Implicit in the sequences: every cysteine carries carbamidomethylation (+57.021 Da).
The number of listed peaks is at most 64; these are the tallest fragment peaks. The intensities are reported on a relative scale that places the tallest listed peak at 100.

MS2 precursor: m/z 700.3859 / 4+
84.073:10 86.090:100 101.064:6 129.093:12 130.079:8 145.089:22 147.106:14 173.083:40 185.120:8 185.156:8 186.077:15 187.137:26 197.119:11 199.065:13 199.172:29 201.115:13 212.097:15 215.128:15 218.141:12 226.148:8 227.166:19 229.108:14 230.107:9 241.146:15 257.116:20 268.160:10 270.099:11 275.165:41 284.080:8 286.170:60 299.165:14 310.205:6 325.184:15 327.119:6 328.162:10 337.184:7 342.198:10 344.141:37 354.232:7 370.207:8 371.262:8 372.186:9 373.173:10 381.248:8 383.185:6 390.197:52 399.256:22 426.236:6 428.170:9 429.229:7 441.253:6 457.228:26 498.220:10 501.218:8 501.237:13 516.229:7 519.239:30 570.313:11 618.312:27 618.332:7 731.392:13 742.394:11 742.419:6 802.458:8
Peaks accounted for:
390.197	y4
519.239	y5 +E
618.312	y6 +V
731.392	y7 +L
399.256	b4
742.394	b7 +IDD
101.064	y2-NH3++
372.186	y4-H2O
373.173	y4-NH3
381.248	b4-H2O
371.262	a4
Proposed peptide: TAILIDDIIDTAGTITLAANALVEN(deam)GAK (prob. 0.45)
Neutral mass: 2797.514 Da

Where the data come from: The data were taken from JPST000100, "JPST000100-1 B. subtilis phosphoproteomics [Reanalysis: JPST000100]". The sample was sourced from Bacillus subtilis. Experimental condition: extract: phosphopeptide enrichment. Peptides were produced with trypsin as the protease. Data acquired on TripleTOF 5600.